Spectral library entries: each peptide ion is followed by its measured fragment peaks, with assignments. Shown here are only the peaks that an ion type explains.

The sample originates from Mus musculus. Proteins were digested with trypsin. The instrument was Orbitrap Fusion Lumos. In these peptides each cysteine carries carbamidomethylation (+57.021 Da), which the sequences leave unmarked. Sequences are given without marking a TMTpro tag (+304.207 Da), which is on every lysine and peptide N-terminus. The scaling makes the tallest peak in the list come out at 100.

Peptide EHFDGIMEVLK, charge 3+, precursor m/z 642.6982
104.053 9 "imm M"
110.072 34 "imm H"
120.081 42 "imm F"
233.096 5 "ME-CO internal"
261.092 8 "ME internal"
286.163 23 "b(2)²⁺"
305.216 9 "tag ion"
320.125 6 "FDG internal"
359.698 7 "b(3)²⁺"
417.212 55 "b(4)²⁺"
434.258 29 "b(1)"
436.719 4 "b(5)-H2O²⁺"
445.723 100 "b(5)²⁺"
451.322 44 "y(1)"
502.266 17 "b(6)²⁺"
543.326 9 "a(2)"
564.407 41 "y(2)"
567.786 5 "b(7)²⁺"
571.320 33 "b(2)"
663.479 11 "y(3)"
690.401 3 "a(3)"
792.519 10 "y(4)"
833.414 6 "b(4)"
890.444 16 "b(5)"
Match confidence: 99%

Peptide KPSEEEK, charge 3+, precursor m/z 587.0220
305.216 38 "tag ion"
369.264 28 "b(1)²⁺"
451.323 25 "y(1)"
580.365 17 "y(2)"
737.517 18 "b(1)"
838.452 9 "y(4)"
925.485 12 "y(5)"
1022.537 100 "y(6)"
Match confidence: 99%

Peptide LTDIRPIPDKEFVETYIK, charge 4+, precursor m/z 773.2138
136.076 9 "imm Y"
270.195 6 "IR internal"
305.217 15 "tag ion"
390.307 7 "a(1)"
418.301 16 "b(1)"
451.322 48 "y(1)"
564.406 25 "y(2)"
634.376 100 "b(3)"
663.392 15 "b(9)²⁺"
727.468 17 "y(3)"
747.458 6 "b(4)"
754.776 8 "b(14)³⁺"
788.462 5 "b(15)³⁺"
819.494 19 "y(15)³⁺"
828.523 19 "y(4)"
883.033 5 "y(9)²⁺"
886.537 8 "b(5)-NH3"
940.553 8 "y(10)²⁺"
957.565 10 "y(5)"
989.072 6 "y(11)²⁺"
989.567 12 "y(11)²⁺ M+1"
1056.625 5 "y(6)"
1186.650 6 "y(7)-NH3"
1325.778 9 "b(9)"
Match confidence: 99%

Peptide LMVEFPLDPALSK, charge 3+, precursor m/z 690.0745
102.056 9 "imm E"
120.081 69 "imm F"
141.102 18 "PA-CO internal"
169.098 32 "PA internal"
183.151 15 "PL-CO internal"
185.094 6 "DP-CO internal"
211.145 8 "PL internal"
213.088 7 "DP internal"
284.126 11 "DPA internal"
305.217 11 "tag ion"
326.172 52 "PLD internal"
390.303 4 "a(1)"
418.300 30 "b(1)"
451.322 30 "y(1)"
473.244 6 "VEFP internal"
538.354 67 "y(2)"
549.341 46 "b(2)"
620.416 7 "a(3)"
648.412 40 "b(3)"
651.435 34 "y(3)"
722.475 18 "y(4)"
777.454 100 "b(4)"
819.528 28 "y(5)"
896.531 14 "a(5)"
924.519 52 "b(5)"
934.555 5 "y(6)"
1249.699 7 "b(8)"
Match confidence: 99%